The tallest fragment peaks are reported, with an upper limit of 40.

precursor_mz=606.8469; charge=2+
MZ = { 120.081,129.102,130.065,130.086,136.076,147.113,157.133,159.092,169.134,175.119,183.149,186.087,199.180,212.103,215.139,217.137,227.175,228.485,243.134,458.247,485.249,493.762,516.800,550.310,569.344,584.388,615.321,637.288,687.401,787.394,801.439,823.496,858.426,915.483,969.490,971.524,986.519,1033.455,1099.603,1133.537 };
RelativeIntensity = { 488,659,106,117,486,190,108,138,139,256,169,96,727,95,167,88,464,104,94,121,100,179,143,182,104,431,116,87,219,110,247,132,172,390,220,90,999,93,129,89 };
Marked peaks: {"147.113": "y1 +K", "584.388": "y5", "687.401": "y6 +C", "801.439": "y7 +N", "915.483": "y8 +N", "458.247": "y8 2+", "986.519": "y9 +A", "493.762": "y9 2+", "1099.603": "y10 +L", "550.310": "y10 2+", "227.175": "b2 +IL", "129.102": "y1-H2O", "130.086": "y1-NH3", "969.490": "y9-NH3", "485.249": "y9-NH3 2+", "199.180": "a2", "186.087": "AN internal"}
Proposed sequence: ILANNCPALRK
How sure: near certain
Elemental formula: C52H93N17O14S
Mass error: -1.3 ppm
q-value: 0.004
Source protein: Large ribosomal subunit protein eL30 (RPL30, P62888)
Residues: 47-57
Observed mass: 1211.679 Da
Order not shown by the fragments: P7-R10

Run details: Species: Homo sapiens. Recorded for this sample: strain: HEK-293T; material: nuclear extract; extract: mNeonGreen-Trap immunoprecipitation. The protein sample was treated with trypsin for digestion. Precursors were fragmented using HCD; instrument: Orbitrap Exploris 480.